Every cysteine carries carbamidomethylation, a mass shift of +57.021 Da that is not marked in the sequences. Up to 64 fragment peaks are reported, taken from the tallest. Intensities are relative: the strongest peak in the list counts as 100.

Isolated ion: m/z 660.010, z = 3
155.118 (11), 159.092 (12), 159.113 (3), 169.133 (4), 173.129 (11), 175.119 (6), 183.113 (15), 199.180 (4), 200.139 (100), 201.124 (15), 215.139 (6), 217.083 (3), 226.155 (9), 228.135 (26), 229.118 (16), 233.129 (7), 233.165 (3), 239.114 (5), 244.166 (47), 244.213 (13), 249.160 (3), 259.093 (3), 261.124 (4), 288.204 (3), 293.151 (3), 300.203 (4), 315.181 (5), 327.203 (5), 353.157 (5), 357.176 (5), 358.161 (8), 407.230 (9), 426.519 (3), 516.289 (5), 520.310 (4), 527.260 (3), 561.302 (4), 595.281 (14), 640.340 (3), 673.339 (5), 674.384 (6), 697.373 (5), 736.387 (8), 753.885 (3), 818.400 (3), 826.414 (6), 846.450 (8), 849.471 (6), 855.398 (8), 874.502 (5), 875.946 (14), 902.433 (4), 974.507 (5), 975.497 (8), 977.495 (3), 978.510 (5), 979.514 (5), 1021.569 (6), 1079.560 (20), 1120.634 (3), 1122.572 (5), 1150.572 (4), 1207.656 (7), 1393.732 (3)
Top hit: NIVEEWKTELSEIYPK - confident
Chemical formula: C91H140N20O29
Bonds covered: 11 of 15
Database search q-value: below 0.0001
Observed mass: 1977.008 Da
Order not shown by the fragments: N1-I2, S11-E12, P15-K16
Peaks accounted for:
159.092  imm. W
173.129  internal-LS-CO
183.113  internal-LS-H2O
200.139  a2
201.124  internal-LS
217.083  internal-SE
226.155  y2-H2O
228.135  b2
229.118  internal-VE
233.129  internal-YP-CO
244.166  y2
259.093  internal-EE
261.124  internal-YP
315.181  internal-WK
327.203  b3
358.161  internal-VEE
407.230  y3
520.310  y4
697.373  y11++
736.387  y6
826.414  y13++
849.471  y7
875.946  y14++
978.510  y8
979.514  y8 13C
1079.560  y9
1207.656  y10
1393.732  y11

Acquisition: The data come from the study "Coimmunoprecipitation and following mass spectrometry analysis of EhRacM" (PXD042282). Organism(s): Entamoeba histolytica HM-1:IMSS. The sample: strain: HM-1:IMSS; material: trophozoites; genotype: HA-EhRacM overexpression; treatment: DSP crosslinking; medium: BIS medium; extract: anti-HA co-immunoprecipitation eluate. Proteolysis was carried out with trypsin. The peptides were measured on Orbitrap Fusion Lumos.